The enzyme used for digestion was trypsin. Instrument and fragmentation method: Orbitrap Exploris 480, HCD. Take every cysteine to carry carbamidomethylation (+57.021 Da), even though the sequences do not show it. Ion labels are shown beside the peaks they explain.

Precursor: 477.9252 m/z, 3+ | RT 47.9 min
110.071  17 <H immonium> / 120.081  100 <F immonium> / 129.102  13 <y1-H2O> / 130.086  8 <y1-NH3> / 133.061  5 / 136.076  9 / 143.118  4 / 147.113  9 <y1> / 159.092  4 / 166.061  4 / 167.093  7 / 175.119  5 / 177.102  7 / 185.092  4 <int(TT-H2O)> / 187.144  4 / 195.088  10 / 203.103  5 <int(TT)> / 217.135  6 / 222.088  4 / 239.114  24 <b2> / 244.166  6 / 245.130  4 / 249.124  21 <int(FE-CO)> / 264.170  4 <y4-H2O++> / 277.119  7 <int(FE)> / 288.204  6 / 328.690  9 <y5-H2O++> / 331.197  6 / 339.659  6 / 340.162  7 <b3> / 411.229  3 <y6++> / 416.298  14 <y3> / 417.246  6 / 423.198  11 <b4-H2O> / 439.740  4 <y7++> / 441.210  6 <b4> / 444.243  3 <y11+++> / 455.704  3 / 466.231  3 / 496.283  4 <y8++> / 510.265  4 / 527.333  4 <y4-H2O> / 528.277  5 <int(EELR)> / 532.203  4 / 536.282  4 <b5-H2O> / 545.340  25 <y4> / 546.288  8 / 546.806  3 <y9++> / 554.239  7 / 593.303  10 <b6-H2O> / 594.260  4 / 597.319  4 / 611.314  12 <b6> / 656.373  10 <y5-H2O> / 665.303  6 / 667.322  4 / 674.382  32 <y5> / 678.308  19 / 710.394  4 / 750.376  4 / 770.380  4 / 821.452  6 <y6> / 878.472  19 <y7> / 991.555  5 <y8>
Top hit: THTTLGFEELRK [confident, 99%]
Error: +1.4 ppm
Share of listed intensity explained: 69%
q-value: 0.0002